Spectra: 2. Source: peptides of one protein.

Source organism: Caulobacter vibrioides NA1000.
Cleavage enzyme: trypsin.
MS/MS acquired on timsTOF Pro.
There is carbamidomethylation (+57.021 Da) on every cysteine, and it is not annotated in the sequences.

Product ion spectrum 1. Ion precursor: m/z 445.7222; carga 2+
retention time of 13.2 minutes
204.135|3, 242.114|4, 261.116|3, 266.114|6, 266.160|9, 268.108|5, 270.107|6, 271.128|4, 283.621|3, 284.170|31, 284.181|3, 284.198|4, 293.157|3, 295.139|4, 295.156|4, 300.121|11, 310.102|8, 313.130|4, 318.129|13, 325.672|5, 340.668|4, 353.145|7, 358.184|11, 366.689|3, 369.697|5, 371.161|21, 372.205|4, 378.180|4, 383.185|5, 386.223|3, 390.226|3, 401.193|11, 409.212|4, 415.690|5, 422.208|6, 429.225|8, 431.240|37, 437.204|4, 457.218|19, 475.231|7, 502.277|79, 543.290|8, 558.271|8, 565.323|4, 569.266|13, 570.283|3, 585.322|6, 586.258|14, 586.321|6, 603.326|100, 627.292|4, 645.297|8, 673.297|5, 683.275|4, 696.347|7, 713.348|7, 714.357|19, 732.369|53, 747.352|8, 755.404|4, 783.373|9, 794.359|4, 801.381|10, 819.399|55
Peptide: ASETAFHK [99%]
Assigned peaks:
| m/z | ion |
|---|---|
| 603.326 | y5 |
| 502.277 | y4 |
| 819.399 | y7 |
| 732.369 | y6 |
| 431.240 | y3 |
| 284.170 | y2 |
| 457.218 | internal TAFH |
| 714.357 | y6-H2O |
| 318.129 | internal SET |
| 300.121 | internal SET-H2O |
| 801.381 | y7-H2O |
| 266.160 | y2-H2O |
| 270.107 | b3-H2O |
| 437.204 | prec-NH3²⁺ |
| 366.689 | y6²⁺ |

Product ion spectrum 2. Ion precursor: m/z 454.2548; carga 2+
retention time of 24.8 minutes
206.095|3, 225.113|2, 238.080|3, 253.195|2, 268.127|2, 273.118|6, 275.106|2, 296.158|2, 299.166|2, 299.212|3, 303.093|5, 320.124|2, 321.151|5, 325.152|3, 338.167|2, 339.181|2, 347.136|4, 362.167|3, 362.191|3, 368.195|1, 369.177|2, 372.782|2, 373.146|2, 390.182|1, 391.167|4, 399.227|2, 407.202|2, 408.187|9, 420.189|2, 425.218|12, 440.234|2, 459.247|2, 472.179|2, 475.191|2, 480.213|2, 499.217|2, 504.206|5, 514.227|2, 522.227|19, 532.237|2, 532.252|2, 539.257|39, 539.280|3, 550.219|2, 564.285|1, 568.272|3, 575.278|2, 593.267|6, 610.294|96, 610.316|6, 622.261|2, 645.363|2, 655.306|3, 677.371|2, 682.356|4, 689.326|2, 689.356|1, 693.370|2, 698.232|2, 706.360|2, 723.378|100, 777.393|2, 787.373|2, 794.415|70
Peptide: LALANSYR [99%]
Assigned peaks:
| m/z | ion |
|---|---|
| 723.378 | y6 |
| 610.294 | y5 |
| 794.415 | y7 |
| 539.257 | y4 |
| 522.227 | y4-NH3 |
| 425.218 | y3 |
| 408.187 | y3-NH3 |
| 593.267 | y5-NH3 |
| 273.118 | internal ANS |
| 362.191 | y6²⁺ |
| 777.393 | y7-NH3 |
| 407.202 | y3-H2O |

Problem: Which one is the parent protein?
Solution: Pyruvate dehydrogenase E1 component subunit alpha (pdhA, A0A0H3C8U6).

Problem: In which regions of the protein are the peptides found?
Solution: LALANSYR (146-153), ASETAFHK (206-213).

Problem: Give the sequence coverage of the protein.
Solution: Of 343 residues, they cover 16 (5%).